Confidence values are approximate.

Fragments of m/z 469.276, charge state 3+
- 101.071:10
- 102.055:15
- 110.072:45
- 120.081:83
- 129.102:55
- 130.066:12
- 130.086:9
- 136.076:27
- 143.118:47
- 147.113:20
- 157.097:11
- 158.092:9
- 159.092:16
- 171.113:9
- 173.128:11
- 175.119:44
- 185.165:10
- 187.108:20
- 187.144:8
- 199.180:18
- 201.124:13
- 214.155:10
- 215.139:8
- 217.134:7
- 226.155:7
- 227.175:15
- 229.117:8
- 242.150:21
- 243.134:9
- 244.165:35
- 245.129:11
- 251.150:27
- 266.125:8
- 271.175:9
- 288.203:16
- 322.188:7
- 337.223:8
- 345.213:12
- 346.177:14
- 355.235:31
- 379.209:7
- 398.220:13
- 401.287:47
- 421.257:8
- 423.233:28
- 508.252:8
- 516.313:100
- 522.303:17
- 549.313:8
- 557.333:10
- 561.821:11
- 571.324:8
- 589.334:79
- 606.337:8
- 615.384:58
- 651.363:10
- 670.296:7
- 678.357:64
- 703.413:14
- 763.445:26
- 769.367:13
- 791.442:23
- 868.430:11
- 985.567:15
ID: GLIHQEIVDLIR
Confidence: high, 99%
Modified residues: none
Chemical formula: C63H108N18O18
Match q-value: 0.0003
Protein: protein-tyrosine-phosphatase (NEMVEDRAFT_v1g182236, A7RUW8)
Protein positions: 517-528
Order not fixed by the main ion series: G1-L2
Peak assignments: 175.119: y1 | 288.203: y2 | 401.287: y3 | 516.313: y4 | 615.384: y5 | 985.567: y8 | 561.821: y9++ | 171.113: b2 | 421.257: b4 | 549.313: b5 | 678.357: b6 | 791.442: b7 | 158.092: y1-NH3 | 271.175: y2-NH3 | 143.118: a2 | 763.445: a7 | 703.413: p++ | 379.209: internal IHQ | 508.252: internal IHQE | 101.071: immonium Q | 102.055: immonium E | 110.072: immonium H

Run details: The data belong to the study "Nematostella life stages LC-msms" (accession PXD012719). The sample analysed here came from Nematostella vectensis. The digestion used trypsin. Acquisition instrument: Q Exactive. Fragment m/z values are singly charged equivalents where a charge could be assigned, and as recorded otherwise.